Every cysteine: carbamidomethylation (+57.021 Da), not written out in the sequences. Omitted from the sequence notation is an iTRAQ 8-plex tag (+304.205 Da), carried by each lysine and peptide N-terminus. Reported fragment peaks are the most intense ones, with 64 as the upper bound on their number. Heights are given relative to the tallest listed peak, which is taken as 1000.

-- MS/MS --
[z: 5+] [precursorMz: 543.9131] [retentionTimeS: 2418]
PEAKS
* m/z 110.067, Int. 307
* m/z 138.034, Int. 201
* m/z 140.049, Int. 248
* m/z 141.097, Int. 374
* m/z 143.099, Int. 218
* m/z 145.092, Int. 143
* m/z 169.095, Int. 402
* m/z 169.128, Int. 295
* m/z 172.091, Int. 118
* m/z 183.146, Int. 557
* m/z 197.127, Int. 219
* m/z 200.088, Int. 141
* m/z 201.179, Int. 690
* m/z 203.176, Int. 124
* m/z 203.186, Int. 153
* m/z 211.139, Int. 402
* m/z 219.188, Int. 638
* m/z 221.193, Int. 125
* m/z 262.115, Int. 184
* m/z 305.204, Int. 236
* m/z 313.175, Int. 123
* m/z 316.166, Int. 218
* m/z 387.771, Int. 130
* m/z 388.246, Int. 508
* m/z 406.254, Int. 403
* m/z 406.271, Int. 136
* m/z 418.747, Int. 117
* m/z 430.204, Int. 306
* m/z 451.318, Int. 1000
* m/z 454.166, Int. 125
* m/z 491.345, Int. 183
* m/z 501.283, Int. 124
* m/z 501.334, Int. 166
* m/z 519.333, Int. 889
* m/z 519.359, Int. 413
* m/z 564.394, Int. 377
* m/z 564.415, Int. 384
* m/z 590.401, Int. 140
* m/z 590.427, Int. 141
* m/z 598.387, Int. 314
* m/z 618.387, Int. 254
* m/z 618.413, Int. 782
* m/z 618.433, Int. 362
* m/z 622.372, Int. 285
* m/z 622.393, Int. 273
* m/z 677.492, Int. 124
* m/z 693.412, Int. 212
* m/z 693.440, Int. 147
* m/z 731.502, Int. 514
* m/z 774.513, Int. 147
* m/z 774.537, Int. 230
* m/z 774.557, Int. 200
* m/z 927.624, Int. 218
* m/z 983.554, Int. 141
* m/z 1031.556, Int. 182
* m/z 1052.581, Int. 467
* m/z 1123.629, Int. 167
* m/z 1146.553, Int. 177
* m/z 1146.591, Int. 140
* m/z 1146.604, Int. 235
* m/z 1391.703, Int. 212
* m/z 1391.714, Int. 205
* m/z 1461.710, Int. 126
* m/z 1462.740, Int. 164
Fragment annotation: 451.318 -> y1 | 622.393 -> y3 | 693.412 -> y4 | 1031.556 -> y8 | 1146.591 -> y9 | 406.254 -> b1 | 618.413 -> b3 | 731.502 -> b4 | 927.624 -> b6 | 501.334 -> b2-H2O | 1123.629 -> b20-H2O++ | 491.345 -> a2 | 590.427 -> a3 | 316.166 -> int. PAF
Proposed sequence: TLVLPVPAFNVIN[Deamidated]GGSHAGNK with an M+1 precursor
ID confidence: 70%
Next best: TLVLPVPAFNVINGGSHAGNK with an M+2 precursor (prob. 15%); TLVLPVPAFN[Deamidated]VINGGSHAGNK with an M+1 precursor (prob. 5%)
Protein: phosphopyruvate hydratase (Ahy_B05g074162, A0A444YY24) | Location: 147-167 | Protein's organism: Arachis hypogaea

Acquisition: The sample material stems from Arachis hypogaea. Experimental condition: run type: fraction series; material: shell; extract: high-pH reversed-phase peptide fraction; itraq channels: mixed treatment conditions. Digested with trypsin. Instrument: TripleTOF 5600.